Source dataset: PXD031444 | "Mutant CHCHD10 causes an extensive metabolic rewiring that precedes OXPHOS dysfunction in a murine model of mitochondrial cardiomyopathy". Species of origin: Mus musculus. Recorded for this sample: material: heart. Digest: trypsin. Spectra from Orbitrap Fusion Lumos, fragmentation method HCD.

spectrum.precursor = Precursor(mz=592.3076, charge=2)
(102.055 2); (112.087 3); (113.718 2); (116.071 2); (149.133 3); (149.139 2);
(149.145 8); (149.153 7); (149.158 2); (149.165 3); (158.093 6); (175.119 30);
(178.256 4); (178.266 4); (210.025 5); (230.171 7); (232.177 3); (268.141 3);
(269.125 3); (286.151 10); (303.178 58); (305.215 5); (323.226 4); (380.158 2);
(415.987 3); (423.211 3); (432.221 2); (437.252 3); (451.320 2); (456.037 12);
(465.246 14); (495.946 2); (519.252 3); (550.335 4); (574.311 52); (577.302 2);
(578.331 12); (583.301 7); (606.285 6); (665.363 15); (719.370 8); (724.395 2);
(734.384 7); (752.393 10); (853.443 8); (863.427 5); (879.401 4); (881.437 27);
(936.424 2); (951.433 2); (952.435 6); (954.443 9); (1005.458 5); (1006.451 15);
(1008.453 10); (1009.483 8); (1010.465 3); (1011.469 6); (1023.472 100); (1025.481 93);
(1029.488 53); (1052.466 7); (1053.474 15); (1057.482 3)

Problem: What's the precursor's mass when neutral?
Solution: Taking the proton mass 1.00728 off the m/z and then multiplying by 2 gives 1182.601 Da.

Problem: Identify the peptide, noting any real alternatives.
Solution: (tmtpro)-C(cam)LSSEQR
Est. probability: 0.99

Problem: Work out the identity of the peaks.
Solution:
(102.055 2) immonium E; (112.087 3) immonium R-NH3; (113.718 2) unknown; (116.071 2) unknown; (149.133 3) unknown; (149.139 2) unknown;
(149.145 8) unknown; (149.153 7) unknown; (149.158 2) unknown; (149.165 3) unknown; (158.093 6) y1-NH3; (175.119 30) y1;
(178.256 4) unknown; (178.266 4) unknown; (210.025 5) unknown; (230.171 7) unknown; (232.177 3) unknown; (268.141 3) unknown;
(269.125 3) unknown; (286.151 10) y2-NH3; (303.178 58) y2; (305.215 5) tag ion; (323.226 4) unknown; (380.158 2) unknown;
(415.987 3) unknown; (423.211 3) unknown; (432.221 2) y3; (437.252 3) a1; (451.320 2) unknown; (456.037 12) unknown;
(465.246 14) b1; (495.946 2) unknown; (519.252 3) y4; (550.335 4) a2; (574.311 52) unknown; (577.302 2) unknown;
(578.331 12) b2; (583.301 7) p-H2O++; (606.285 6) y5; (665.363 15) b3; (719.370 8) y6; (724.395 2) a4;
(734.384 7) b4-H2O; (752.393 10) b4; (853.443 8) a5; (863.427 5) b5-H2O; (879.401 4) unknown; (881.437 27) b5;
(936.424 2) unknown; (951.433 2) unknown; (952.435 6) unknown; (954.443 9) unknown; (1005.458 5) unknown; (1006.451 15) unknown;
(1008.453 10) unknown; (1009.483 8) unknown; (1010.465 3) unknown; (1011.469 6) unknown; (1023.472 100) unknown; (1025.481 93) unknown;
(1029.488 53) unknown; (1052.466 7) unknown; (1053.474 15) unknown; (1057.482 3) unknown

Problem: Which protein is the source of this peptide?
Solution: Sorbin and SH3 domain containing 1 (Sorbs1, A0A5F8MPJ2), residues 1057 to 1063.